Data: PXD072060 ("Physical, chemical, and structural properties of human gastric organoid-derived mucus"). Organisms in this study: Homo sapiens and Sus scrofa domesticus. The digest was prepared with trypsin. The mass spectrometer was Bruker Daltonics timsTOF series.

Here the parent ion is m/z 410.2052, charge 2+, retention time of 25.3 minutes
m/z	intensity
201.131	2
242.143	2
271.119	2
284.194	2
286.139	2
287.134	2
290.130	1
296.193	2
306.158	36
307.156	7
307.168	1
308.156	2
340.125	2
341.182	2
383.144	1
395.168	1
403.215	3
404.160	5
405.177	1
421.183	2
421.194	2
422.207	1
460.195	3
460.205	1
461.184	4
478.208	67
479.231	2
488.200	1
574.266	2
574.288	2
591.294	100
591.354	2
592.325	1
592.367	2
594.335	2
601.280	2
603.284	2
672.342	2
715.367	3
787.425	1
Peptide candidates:
- DLIGDMR - confident, 99%
Chemical formula: C33H58N10O12S; Precursor mass error: +0.3 ppm; Explained intensity: 79%; Cleavages seen: 4 of 6; Organism: Homo sapiens; Precursor neutral mass: 818.396 Da
Identified fragments:
y5	591.294
y4	478.208
y2	306.158
y3-17	404.160
y4-17	461.184
y4-18	460.195
y3	421.183
internal-IGD	286.139
y5-17	574.266
internal-LIG	284.194